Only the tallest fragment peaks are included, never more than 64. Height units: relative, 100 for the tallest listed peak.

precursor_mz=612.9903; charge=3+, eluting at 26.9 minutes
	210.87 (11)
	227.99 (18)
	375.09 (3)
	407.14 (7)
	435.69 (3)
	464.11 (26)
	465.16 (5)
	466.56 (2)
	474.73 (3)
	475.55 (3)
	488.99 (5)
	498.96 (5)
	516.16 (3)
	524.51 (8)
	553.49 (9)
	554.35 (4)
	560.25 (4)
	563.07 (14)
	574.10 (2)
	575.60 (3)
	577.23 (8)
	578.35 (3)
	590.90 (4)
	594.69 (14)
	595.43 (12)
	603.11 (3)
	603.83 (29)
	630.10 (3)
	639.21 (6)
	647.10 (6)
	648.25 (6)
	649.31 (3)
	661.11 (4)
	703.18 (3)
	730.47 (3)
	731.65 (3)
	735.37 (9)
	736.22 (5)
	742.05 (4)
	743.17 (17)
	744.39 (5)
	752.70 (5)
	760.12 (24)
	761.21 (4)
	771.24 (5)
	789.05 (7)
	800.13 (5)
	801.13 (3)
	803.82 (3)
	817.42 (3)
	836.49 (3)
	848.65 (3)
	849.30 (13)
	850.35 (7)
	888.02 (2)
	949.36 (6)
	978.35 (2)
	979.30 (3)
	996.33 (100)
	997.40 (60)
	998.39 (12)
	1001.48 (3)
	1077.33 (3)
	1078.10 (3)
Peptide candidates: {"MKEYNVAIVGATGAVGEK": 0.90}
PTMs: none; Molecular formula: C80H133N21O26S; Monoisotopic mass: 1835.9451 Da; Explained intensity: 7%; Bonds covered: 4 of 17; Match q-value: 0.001; Organism: Trichococcus patagoniensis; Neutral mass: 1835.949 Da; Order not fixed by the main ion series: M1-A7, V9-G10, A11-T12, G13-K18
Assigned peaks:
m/z 560.25: y6
m/z 1001.48: y11
m/z 836.49: b7
m/z 949.36: b8
m/z 553.49: b10(2+)
m/z 577.23: y13-18(2+)
m/z 648.25: b5-18

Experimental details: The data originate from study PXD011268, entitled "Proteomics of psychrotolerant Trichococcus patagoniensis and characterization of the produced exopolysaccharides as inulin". Sampled organism(s): Trichococcus patagoniensis. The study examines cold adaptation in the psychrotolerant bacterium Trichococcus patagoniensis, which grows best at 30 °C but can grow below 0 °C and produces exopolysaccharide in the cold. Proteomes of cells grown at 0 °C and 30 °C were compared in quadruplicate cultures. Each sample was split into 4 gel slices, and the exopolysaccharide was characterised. Sample details: strain: DSM 18806T; material: cells; treatment: growth at 30 °C; extract: French press lysate, in-gel tryptic digest; fraction: gel slice b. Protease for the digest: trypsin. Run on LTQ Orbitrap, fragmented with CID. Fragments were measured at unit resolution, so match them within 0.5 m/z.